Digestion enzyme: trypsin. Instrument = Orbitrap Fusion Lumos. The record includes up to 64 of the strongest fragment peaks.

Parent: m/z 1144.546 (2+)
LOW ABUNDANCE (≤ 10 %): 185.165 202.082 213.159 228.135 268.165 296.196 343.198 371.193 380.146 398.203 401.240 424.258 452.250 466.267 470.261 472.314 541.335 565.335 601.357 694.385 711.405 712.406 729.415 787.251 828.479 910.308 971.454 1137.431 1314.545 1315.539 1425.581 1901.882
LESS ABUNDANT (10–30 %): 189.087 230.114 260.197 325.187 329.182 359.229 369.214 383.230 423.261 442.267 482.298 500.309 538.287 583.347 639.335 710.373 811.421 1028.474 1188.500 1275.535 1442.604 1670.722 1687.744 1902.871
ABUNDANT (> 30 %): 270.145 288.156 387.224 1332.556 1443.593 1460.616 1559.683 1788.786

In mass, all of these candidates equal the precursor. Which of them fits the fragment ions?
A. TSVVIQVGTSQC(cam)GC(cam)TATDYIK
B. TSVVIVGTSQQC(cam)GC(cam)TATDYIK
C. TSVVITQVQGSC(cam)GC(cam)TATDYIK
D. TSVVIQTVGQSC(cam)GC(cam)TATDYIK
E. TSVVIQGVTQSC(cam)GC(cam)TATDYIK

C
Matched fragment ions of the b and y series: 15 for A, 15 for B, 23 for C, 20 for D and 16 for E.

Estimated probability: 99%
Explained peaks:
mz,ion
260.197,y2+ +IK
423.261,y3+ +Y
538.287,y4+ +D
639.335,y5+ +T
710.373,y6+ +A
811.421,y7+ +T
971.454,y8+ +C(cam)
1028.474,y9+ +G
1188.500,y10+ +C(cam)
1275.535,y11+ +S
1332.556,y12+ +G
1460.616,y13+ +Q
1559.683,y14+ +V
1687.744,y15+ +Q
1788.786,y16+ +T
1901.882,y17+ +I
189.087,b2+ +TS
288.156,b3+ +V
387.224,b4+ +V
500.309,b5+ +I
601.357,b6+ +T
729.415,b7+ +Q
828.479,b8+ +V
1314.545,y12-H2O+
1315.539,y12-NH3+
1442.604,y13-H2O+
1443.593,y13-NH3+
1670.722,y15-NH3+
270.145,b3-H2O+
369.214,b4-H2O+
482.298,b5-H2O+
583.347,b6-H2O+
711.405,b7-H2O+
359.229,a4+
472.314,a5+
185.165,VI-CO internal
213.159,VI internal
228.135,QV internal
230.114,TQ internal
325.187,ITQ-H2O internal
329.182,TQV internal
343.198,ITQ internal
380.146,TDY internal
442.267,VITQ internal
1902.871,y17+ M+1